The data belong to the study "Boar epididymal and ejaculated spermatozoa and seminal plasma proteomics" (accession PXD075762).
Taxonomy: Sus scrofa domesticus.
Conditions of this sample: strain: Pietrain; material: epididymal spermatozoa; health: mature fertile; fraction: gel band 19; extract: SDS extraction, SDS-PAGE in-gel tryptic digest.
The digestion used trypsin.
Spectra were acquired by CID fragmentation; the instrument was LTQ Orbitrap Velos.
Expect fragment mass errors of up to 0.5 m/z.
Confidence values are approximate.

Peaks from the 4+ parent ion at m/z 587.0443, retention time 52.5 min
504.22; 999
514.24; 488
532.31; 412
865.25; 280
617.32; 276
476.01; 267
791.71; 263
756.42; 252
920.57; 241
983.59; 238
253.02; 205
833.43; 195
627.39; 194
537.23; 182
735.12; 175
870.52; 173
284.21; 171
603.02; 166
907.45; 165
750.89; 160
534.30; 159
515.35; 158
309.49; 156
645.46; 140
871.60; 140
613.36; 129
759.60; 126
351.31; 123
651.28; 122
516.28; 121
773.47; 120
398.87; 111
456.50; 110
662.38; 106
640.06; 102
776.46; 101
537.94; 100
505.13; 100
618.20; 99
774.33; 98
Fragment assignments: 532.31 y5 | 645.46 y6 +I | 773.47 y7 +Q | 920.57 y8 +F | 534.30 y9++ +M[Oxidation] | 603.02 y10++ +H | 791.71 y13++ +FDD | 865.25 y14++ +F | 504.22 b4 | 617.32 b5 +I | 309.49 b5++ | 456.50 b7++ +FF | 640.06 b10++ +DDH | 907.45 b14++ | 627.39 y6-H2O | 756.42 y7-NH3 | 514.24 b8++ or y5-H2O | 505.13 b4 isotope | 618.20 b5 isotope
Possible peptides:
  IRPHIFFDDHM[Oxidation]FQIEGAQK 99%
Monoisotopic mass: 2344.1423 Da
Error: +2.5 ppm
Bonds covered: 10 of 18
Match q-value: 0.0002
Precursor neutral mass: 2344.148 Da